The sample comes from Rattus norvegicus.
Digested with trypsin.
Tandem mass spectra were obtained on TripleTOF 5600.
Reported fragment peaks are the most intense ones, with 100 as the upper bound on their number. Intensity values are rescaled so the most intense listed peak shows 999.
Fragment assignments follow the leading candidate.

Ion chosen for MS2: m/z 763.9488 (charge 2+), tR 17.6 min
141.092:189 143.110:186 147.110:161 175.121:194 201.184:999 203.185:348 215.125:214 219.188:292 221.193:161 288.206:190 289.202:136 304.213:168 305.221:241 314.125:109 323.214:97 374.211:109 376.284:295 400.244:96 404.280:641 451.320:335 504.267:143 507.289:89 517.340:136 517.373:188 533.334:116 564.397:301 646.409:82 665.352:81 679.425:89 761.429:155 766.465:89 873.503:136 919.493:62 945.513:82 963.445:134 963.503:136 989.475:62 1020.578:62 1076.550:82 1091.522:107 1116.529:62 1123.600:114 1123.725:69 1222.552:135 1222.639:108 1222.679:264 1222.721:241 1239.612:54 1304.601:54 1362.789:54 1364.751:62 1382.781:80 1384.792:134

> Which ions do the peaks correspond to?
451.32 [y1 +K[iTRAQ8plex]], 564.40 [y2 +L], 679.43 [y3 +D], 766.47 [y4 +S], 1123.60 [y7 +LED], 404.28 [b1 +[iTRAQ8plex]-V], 517.37 [b2 +L], 646.41 [b3 +E], 761.43 [b4 +D], 963.50 [b6 +SD], 376.28 [a1]

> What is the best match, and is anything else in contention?
1. [iTRAQ8plex]-VLEDSDLK[iTRAQ8plex], high, 99%

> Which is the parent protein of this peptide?
Endoplasmic reticulum chaperone BiP (Hspa5, P06761), residues 345 to 352.

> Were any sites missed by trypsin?
No missed sites.